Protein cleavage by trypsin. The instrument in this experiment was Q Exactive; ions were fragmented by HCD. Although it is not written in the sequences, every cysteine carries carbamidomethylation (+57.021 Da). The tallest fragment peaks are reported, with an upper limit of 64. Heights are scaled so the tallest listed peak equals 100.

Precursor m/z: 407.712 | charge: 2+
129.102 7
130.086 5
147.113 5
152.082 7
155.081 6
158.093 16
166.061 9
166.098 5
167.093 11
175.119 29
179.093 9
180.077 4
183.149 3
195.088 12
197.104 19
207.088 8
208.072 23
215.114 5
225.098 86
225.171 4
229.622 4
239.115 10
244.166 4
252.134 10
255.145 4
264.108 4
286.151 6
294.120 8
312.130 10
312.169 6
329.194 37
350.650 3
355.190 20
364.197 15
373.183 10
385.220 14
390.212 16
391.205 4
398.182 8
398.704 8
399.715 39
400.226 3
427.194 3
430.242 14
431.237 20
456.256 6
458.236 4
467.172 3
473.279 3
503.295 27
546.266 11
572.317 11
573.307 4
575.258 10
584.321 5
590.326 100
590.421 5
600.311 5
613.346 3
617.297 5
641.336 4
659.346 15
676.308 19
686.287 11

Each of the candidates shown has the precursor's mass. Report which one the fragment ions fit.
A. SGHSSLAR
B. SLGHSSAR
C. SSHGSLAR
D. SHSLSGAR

Result: D, SHSLSGAR.

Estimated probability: 99%
Assignments:
y1 +R 175.12
y4 +SGA 390.21
y5 +L 503.30
y6 +S 590.33
y7++ +H 364.20
b2 +SH 225.10
b3 +S 312.13
y1-NH3 158.09
y3-NH3 286.15
y4-NH3 373.18
y6-H2O 572.32
y7-H2O++ 355.19
b2-H2O 207.09
b3-H2O 294.12
a2 197.10
precursor-H2O++ 398.70